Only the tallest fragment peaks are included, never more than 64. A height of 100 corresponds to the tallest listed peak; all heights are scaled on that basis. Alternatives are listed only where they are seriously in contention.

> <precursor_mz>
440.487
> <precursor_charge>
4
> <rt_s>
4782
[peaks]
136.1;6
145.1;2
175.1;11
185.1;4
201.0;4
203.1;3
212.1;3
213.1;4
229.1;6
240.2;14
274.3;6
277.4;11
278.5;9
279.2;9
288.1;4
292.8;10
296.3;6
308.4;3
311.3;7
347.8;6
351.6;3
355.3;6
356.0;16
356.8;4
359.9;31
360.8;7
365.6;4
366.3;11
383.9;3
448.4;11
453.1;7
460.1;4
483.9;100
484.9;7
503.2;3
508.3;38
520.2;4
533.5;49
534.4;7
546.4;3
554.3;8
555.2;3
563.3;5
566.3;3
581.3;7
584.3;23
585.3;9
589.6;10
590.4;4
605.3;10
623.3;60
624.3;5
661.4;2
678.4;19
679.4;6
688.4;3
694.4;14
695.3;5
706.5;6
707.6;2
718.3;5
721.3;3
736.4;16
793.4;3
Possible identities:
  ASHEGVLVAEVIAGHNR | very strong
Formula: C75H123N25O24; Calculated monoisotopic mass: 1757.9173 Da; Share of listed intensity explained: 36%
Ions assigned:
- y1, 175.1
- y5, 554.3
- y8++, 448.4
- y9++, 483.9
- y10++, 533.5
- y10+++, 356.0
- y11++, 589.6
- b3, 296.3
- b6, 581.3
- b7, 694.4
- b8, 793.4
- y5 iso1, 555.2
- b7 iso1, 695.3

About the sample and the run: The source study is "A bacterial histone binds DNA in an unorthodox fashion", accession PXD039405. Experimental condition: organism: Bdellovibrio bacteriovorus; material: cells; extract: sucrose gradient top fraction (soluble cytosolic proteins); method: LTQ Orbitrap Velos, CID, 120 min stepped gradient. The protease here was trypsin. Tandem mass spectra were obtained by CID. Fragment m/z values are accurate only to about 0.5.